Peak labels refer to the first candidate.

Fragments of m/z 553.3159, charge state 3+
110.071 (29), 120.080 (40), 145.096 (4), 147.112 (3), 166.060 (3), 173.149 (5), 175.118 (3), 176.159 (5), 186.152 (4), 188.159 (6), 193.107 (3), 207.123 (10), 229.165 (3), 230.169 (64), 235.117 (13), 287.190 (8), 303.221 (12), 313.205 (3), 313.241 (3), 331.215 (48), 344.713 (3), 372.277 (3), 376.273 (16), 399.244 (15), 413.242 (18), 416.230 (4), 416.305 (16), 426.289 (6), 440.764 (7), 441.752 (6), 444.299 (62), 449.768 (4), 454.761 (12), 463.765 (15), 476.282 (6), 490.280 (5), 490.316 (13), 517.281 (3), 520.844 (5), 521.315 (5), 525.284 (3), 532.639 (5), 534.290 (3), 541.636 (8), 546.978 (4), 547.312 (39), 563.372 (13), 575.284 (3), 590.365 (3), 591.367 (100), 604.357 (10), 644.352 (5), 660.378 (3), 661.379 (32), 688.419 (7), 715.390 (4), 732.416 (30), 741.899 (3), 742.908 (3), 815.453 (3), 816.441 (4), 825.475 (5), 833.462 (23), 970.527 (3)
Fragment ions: [(591.367, "b3"), (230.169, "cleaved tag"), (444.299, "b2"), (331.215, "b1"), (120.080, "imm. F"), (547.312, "parent-H2O+++"), (661.379, "y4"), (732.416, "y5"), (110.071, "imm. H"), (833.462, "y6"), (413.242, "b5++"), (376.273, "y1"), (416.305, "a2"), (463.765, "b6++"), (490.316, "y2"), (235.117, "internal PH"), (563.372, "a3"), (454.761, "b6-H2O++"), (303.221, "a1"), (207.123, "internal PH-CO"), (604.357, "y3"), (688.419, "b4"), (426.289, "b2-H2O"), (490.280, "b7-H2O++"), (825.475, "b5"), (644.352, "y4-NH3"), (715.390, "y5-NH3"), (816.441, "y6-NH3"), (525.284, "y8-H2O++"), (815.453, "y6-H2O"), (534.290, "y8++"), (970.527, "y7")]
Best candidate: [TMT6plex]-TIFPHTAGNNK[TMT6plex] (99%)
Molecular formula: C69[13C]8H122N18[15N]2O20
Monoisotopic mass: 1656.9353 Da
Precursor mass error: -5.7 ppm

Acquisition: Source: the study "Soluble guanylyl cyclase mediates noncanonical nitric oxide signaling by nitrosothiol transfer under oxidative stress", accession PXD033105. The study covers Mus musculus and Rattus norvegicus. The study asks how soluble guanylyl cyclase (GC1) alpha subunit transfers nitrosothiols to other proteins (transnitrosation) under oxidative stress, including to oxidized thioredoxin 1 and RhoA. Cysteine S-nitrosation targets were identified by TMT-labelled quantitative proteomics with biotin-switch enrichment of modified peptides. Proteins were digested with trypsin. Data acquired on Q Exactive HF.